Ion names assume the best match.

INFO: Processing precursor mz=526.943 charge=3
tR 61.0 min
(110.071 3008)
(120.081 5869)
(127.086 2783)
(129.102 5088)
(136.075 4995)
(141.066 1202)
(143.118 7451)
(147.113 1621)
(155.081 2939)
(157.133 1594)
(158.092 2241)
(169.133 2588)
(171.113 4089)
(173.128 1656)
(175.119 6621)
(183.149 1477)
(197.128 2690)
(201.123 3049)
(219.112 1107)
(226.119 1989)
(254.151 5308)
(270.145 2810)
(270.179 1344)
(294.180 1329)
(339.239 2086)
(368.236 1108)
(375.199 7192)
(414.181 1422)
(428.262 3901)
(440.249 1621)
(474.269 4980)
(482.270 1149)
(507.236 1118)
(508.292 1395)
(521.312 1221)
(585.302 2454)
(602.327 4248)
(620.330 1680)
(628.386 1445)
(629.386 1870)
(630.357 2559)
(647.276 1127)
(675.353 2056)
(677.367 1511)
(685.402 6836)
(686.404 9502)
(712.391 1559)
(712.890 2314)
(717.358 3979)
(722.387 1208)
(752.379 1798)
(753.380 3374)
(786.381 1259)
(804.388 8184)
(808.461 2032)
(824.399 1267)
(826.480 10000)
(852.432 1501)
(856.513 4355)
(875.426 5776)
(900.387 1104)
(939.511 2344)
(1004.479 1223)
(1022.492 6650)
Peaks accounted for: y1+ +R 175.119, y3+ +AE 375.199, y4+ +V 474.269, y5+ +Q 602.327, y6+ +D 717.358, y7+ +S 804.388, y8+ +A 875.426, y9+ +F 1022.492, b2+ +AV 171.113, b3+ +V 270.179, y1-NH3+ 158.092, y5-NH3+ 585.302, y7-H2O+ 786.381, y9-H2O+ 1004.479, b5-H2O+ 440.249, a2+ 143.118, Imm-F 120.081
Sequence: AVVSTVFASDQVAER
Assignment confidence: 0.99
Not ruled out: none
PTMs: none
Elemental formula: C68H111N19O24
Share of listed intensity explained: 38%
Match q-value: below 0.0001
Protein match: Uncharacterized protein (TGME49_235380, S8EZW4)
Organism: Toxoplasma gondii
Order not shown by the fragments: A1-V2, S4-V6, A13-E14

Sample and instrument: This one is from Toxoplasma gondii ME49. Protein cleavage by trypsin. Tandem mass spectra were obtained on Orbitrap Eclipse.